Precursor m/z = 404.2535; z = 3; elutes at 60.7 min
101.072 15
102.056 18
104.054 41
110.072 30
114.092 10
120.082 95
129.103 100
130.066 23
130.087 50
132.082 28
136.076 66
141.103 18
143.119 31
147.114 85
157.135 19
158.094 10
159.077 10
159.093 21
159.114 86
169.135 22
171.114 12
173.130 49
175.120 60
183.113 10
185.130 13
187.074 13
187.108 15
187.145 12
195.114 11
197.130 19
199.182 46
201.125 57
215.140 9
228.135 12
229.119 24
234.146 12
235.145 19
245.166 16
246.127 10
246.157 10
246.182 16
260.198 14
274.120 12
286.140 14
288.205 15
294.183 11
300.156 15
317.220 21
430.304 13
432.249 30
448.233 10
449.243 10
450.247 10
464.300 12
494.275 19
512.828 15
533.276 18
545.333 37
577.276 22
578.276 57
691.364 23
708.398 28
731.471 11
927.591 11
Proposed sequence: SVPPVIETLKK, fairly confident, 90%
PTMs: none
Chemical formula: C56H99N13O16
Calculated mass: 1209.7333 Da
Precursor error: +4.4 ppm
From protein: Acyl-CoA dehydrogenase (CAALFM_CR08920WA, A0A1D8PTU4)
Taxon: Candida albicans
Order taken from the database: S1-V2, P4-V5, I6-K10
Annotated peaks: 102.056 = E immonium; 129.103 = y1-H2O; 130.087 = y1-NH3; 147.114 = y1; 159.114 = a2; 187.108 = b2; 464.300 = y8++; 512.828 = y9++; 731.471 = y6; 927.591 = y8

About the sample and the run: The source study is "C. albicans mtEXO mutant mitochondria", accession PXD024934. Organism of origin: Candida albicans. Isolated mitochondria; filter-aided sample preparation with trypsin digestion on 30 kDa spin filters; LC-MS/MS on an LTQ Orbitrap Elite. Sample conditions: material: isolated mitochondria; extract: FASP trypsin digest. Proteins were proteolysed with trypsin. Tandem mass spectra were obtained on LTQ Orbitrap Elite by means of HCD fragmentation.